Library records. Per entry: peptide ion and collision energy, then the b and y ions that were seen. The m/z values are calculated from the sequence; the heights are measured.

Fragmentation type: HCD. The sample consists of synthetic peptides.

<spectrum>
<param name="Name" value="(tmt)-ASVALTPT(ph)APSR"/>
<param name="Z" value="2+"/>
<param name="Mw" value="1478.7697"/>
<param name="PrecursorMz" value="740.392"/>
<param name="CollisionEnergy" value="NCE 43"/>
<mzs>175.119 262.151 301.207 359.204 388.239 430.241 487.308 497.242 558.345 671.429 772.477</mzs>
<intensities>48.0 3.0 41.0 28.0 58.0 24.0 58.0 2.0 100.0 55.0 32.0</intensities>
<label>"y1" "y2" "b1" "y3" "b2" "y4" "b3" "y9^2" "b4" "b5" "b6"</label>
</spectrum>

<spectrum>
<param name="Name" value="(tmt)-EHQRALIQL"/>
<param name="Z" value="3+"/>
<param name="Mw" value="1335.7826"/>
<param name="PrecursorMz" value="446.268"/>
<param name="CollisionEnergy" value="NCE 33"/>
<mzs>132.102 248.639 260.160 359.213 390.719 426.238 482.780 496.272 539.322 603.351 964.553</mzs>
<intensities>18.0 2.0 1.0 3.0 10.0 24.0 100.0 2.0 42.0 14.0 2.0</intensities>
<label>"y1" "b2^2" "y2" "b1" "b4^2" "b5^2" "b6^2" "b2" "b7^2" "b8^2" "b6"</label>
</spectrum>

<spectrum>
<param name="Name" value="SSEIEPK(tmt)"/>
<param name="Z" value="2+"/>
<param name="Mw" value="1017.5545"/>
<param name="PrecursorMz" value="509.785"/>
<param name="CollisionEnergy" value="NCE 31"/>
<mzs>175.071 304.114 376.276 417.198 473.328 546.241 602.371 715.455 844.498</mzs>
<intensities>5.0 24.0 11.0 7.0 100.0 2.0 26.0 10.0 2.0</intensities>
<label>"b2" "b3" "y1" "b4" "y2" "b5" "y3" "y4" "y5"</label>
</spectrum>

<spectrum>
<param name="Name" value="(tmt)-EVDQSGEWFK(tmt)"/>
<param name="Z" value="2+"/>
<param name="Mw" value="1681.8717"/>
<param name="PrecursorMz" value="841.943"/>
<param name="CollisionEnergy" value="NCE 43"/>
<mzs>359.213 376.276 458.281 523.344 573.308 701.367 709.423 788.399 845.420 895.488 974.463 982.520 1110.578 1160.542 1225.605</mzs>
<intensities>96.0 48.0 27.0 29.0 100.0 20.0 17.0 11.0 15.0 8.0 29.0 6.0 4.0 4.0 3.0</intensities>
<label>"b1" "y1" "b2" "y2" "b3" "b4" "y3" "b5" "b6" "y5" "b7" "y6" "y7" "b8" "y8"</label>
</spectrum>

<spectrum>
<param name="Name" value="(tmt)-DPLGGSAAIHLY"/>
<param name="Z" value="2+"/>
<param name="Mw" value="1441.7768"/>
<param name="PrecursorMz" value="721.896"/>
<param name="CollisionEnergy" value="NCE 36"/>
<mzs>182.081 295.165 345.197 432.224 442.250 555.334 574.817 612.355 631.359 669.377 756.409 827.446 898.483 1011.567 1098.594</mzs>
<intensities>3.0 3.0 15.0 9.0 2.0 6.0 8.0 3.0 3.0 5.0 12.0 34.0 100.0 62.0 3.0</intensities>
<label>"y1" "y2" "b1" "y3" "b2" "b3" "b10^2" "b4" "b11^2" "b5" "b6" "b7" "b8" "b9" "y11"</label>
</spectrum>

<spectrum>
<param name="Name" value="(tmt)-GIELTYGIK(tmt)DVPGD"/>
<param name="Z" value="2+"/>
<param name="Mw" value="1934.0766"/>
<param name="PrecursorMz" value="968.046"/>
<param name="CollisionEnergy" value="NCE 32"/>
<mzs>287.192 288.119 400.276 529.318 642.402 717.442 743.450 774.956 824.490 859.472 873.016 901.527 906.513 963.535 1029.578 1076.619 1293.689</mzs>
<intensities>7.0 8.0 6.0 14.0 10.0 9.0 8.0 100.0 53.0 11.0 4.0 6.0 7.0 6.0 6.0 3.0 4.0</intensities>
<label>"b1" "y3" "b2" "b3" "b4" "b9^2" "b5" "b10^2" "b11^2" "y6" "b12^2" "b13^2" "b6" "b7" "y8" "b8" "y10"</label>
</spectrum>